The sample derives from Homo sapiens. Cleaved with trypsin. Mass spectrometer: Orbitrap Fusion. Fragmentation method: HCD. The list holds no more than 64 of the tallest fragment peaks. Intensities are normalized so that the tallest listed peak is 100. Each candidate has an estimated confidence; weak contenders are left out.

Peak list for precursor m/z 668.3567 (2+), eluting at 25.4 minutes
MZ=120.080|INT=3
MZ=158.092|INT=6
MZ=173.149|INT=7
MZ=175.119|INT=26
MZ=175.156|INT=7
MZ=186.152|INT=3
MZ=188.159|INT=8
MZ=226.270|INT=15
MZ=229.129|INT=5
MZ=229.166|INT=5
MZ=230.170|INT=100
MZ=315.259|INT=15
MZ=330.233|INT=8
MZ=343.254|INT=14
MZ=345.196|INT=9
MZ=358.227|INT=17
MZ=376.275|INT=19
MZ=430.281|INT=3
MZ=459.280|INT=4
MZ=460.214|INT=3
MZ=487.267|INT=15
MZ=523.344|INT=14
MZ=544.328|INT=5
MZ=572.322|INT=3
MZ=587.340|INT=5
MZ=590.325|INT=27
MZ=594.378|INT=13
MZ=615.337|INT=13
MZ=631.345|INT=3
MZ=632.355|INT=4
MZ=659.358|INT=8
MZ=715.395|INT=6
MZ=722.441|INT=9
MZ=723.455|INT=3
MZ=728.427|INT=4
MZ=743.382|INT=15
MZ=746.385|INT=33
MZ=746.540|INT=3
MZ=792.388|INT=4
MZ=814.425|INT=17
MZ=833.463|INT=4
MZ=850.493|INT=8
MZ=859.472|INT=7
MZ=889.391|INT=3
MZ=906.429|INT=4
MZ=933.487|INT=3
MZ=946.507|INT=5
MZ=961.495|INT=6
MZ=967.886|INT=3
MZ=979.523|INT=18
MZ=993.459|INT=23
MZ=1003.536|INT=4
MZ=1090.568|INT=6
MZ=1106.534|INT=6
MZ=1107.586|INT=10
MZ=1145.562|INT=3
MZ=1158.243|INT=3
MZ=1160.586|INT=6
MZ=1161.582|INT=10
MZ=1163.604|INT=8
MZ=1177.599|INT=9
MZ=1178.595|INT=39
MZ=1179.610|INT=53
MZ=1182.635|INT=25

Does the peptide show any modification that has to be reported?
Yes (a TMT 6/10/11-plex tag on the N-terminus).

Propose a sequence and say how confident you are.
1. (+229.16)-ISNSDLSGSAR [99%]

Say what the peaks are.
175.12 is y1+, 590.33 is y6+, 792.39 is y8+, 906.43 is y9+, 993.46 is y10+, 343.25 is b1+, 430.28 is b2+, 544.33 is b3+, 746.39 is b5+, 859.47 is b6+, 946.51 is b7+, 1003.54 is b8+, 1090.57 is b9+, 1161.58 is b10+, 158.09 is y1-NH3+, 229.13 is y2-NH3+, 460.21 is y5-NH3+, 572.32 is y6-H2O+, 889.39 is y9-NH3+, 315.26 is a1+, 659.36 is p-H2O++, 230.17 is intact tag

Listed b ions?
b1, b2, b3, b5, b6, b7, b8, b9 and b10.

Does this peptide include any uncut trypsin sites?
No missed cleavages.